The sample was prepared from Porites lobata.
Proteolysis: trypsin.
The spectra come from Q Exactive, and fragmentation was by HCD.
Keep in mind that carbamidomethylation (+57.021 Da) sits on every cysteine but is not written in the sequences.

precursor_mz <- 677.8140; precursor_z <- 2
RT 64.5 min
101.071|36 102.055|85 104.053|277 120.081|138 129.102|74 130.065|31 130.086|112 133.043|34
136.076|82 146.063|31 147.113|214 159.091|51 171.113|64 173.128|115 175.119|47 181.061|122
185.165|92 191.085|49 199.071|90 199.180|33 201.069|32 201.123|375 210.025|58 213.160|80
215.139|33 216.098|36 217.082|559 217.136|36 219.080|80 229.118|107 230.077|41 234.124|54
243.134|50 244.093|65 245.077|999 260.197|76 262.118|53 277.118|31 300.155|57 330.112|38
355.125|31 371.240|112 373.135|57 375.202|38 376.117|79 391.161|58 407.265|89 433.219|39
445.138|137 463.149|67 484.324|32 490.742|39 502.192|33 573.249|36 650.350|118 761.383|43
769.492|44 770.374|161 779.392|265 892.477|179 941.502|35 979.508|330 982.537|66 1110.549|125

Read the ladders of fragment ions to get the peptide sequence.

Precursor at m/z 677.8140 and 2+, hence neutral mass 1353.613 Da.

Take water plus a proton (19.018) as the start and read the y series from the C-terminus:
y1 147.113: +128.095 = K
y2 260.197: +113.084 = L/I
y3 407.265: +147.068 = F
y5 650.350: +243.085 = a gap consistent with D + Q, or E + N, or G + W
y6 779.392: +129.042 = E
y7 892.477: +113.085 = L/I
y8 979.508: +87.031 = S
y9 1110.549: +131.041 = M
What remains between the final y ion and the whole peptide (MH+)? 244.07 = a gap consistent with D + E, or M(+15.99) + P

b ions, from the N-terminus, starting at a proton (1.007):
b2 245.077: +244.070 = a gap consistent with D + E, or M(+15.99) + P
b3 376.117: +131.040 = M
b4 463.149: +87.032 = S

Result: [gap 244.070]MSLE[gap 243.085]FLK, incomplete where a mass is shown. I and L are not distinguished.

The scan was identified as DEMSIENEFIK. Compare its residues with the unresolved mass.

- DE: calculated 244.070, observed 244.070
- NE: calculated 243.086, observed 243.085
Whole peptide: calculated 1353.612 Da, measured 1353.613.

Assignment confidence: firm
Peak labels: immonium E 102.055, immonium M 104.053, immonium F 120.081, y1-H2O 129.102, y1-NH3 130.086, y1 147.113, int(SI-CO) 173.128, int(MS-CO) 191.085, int(MS-H2O) 201.069, int(SI) 201.123, int(IE-CO) 215.139, int(EN-CO) 216.098, a2 217.082, int(MS) 219.080, int(IE) 243.134, int(EN) 244.093, b2 245.077, y2 260.197, int(EF) 277.118, int(ENE-H2O) 355.125, int(ENE) 373.135, b3 376.117, int(NEF) 391.161, y3 407.265, b4-H2O 445.138, b4 463.149, y5 650.350, y6-H2O 761.383, y6 779.392, y7 892.477, y8 979.508, y9 1110.549